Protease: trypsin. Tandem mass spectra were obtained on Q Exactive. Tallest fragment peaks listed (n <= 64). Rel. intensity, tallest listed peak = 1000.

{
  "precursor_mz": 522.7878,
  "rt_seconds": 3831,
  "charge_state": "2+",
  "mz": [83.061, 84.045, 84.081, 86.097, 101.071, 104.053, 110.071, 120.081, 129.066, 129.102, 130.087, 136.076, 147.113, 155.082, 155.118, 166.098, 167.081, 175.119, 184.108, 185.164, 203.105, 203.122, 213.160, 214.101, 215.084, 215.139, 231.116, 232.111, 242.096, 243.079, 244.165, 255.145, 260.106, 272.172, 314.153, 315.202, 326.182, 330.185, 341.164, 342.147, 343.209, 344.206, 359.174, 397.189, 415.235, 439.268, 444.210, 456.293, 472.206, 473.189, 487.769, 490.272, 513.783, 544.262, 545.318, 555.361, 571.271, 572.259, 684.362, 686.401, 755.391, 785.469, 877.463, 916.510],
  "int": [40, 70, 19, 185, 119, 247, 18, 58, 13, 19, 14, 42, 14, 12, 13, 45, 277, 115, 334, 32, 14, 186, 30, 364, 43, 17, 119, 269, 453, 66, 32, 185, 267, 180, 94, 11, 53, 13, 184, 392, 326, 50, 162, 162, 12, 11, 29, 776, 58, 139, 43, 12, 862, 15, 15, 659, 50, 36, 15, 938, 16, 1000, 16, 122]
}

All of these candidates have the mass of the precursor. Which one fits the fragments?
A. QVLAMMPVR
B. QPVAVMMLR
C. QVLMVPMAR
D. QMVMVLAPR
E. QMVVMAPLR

D, i.e. QMVMVLAPR. Matched b and y ions per candidate: 2 for A, 2 for B, 2 for C, 10 for D and 7 for E.

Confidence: 99%
Assigned peaks: 175.119 = y(1)+ | 272.172 = y(2)+ | 343.209 = y(3)+ | 456.293 = y(4)+ | 555.361 = y(5)+ | 686.401 = y(6)+ | 785.469 = y(7)+ | 916.510 = y(8)+ | 260.106 = b(2)+ | 359.174 = b(3)+ | 255.145 = y(2)-NH3+ | 326.182 = y(3)-NH3+ | 439.268 = y(4)-NH3+ | 242.096 = b(2)-H2O+ | 243.079 = b(2)-NH3+ | 341.164 = b(3)-H2O+ | 342.147 = b(3)-NH3+ | 472.206 = b(4)-H2O+ | 473.189 = b(4)-NH3+ | 571.271 = b(5)-H2O+ | 572.259 = b(5)-NH3+ | 684.362 = b(6)-H2O+ | 755.391 = b(7)-H2O+ | 101.071 = a(1)+ | 232.111 = a(2)+ | 513.783 = p-H2O++ | 185.164 = int VL-CO | 203.122 = int MV-CO | 213.160 = int VL | 231.116 = int MV | 330.185 = int VMV | 415.235 = int MVLA | 84.045 = Imm-Q-NH3 | 86.097 = Imm-L/I | 104.053 = Imm-M